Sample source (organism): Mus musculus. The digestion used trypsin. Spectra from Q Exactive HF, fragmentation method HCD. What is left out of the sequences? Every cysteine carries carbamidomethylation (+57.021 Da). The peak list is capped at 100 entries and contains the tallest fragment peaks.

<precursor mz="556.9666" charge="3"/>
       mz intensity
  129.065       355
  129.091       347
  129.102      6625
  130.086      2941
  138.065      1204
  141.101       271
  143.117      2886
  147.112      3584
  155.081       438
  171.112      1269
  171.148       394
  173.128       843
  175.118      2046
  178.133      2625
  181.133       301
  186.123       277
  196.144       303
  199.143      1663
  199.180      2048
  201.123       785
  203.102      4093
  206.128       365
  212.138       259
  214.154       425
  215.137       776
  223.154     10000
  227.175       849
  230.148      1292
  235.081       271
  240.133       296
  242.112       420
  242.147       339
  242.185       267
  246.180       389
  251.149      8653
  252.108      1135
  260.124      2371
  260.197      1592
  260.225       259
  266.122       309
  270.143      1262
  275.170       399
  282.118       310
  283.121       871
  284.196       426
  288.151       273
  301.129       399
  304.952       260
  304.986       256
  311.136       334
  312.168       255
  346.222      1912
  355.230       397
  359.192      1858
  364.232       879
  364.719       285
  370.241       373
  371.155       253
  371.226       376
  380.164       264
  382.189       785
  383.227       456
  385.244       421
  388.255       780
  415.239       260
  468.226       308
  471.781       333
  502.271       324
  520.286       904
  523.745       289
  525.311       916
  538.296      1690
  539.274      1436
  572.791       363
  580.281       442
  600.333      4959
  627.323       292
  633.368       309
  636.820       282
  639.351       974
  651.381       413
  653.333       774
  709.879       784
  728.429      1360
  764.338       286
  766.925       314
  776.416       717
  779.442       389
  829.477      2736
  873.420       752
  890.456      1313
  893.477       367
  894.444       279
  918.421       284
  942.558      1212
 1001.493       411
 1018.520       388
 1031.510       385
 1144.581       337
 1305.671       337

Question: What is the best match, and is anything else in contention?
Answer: HLISSLQNHNHQLK
How sure: near certain, 99%

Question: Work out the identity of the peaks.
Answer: 129.102 -> y1-H2O, 130.086 -> y1-NH3, 147.112 -> y1, 223.154 -> a2, 242.185 -> y2-H2O, 251.149 -> b2, 260.197 -> y2, 346.222 -> b3-H2O, 364.232 -> b3, 370.241 -> y3-H2O, 371.226 -> y3-NH3, 380.164 -> int. QNH, 388.255 -> y3, 520.286 -> b5-H2O, 525.311 -> y4, 538.296 -> b5, 572.791 -> b10^2, 633.368 -> b6-H2O, 639.351 -> y5, 651.381 -> b6, 653.333 -> y11^2, 709.879 -> y12^2, 776.416 -> y6, 779.442 -> b7, 873.420 -> y7-NH3, 890.456 -> y7, 893.477 -> b8, 1001.493 -> y8-NH3, 1018.520 -> y8, 1144.581 -> b10, 1305.671 -> y11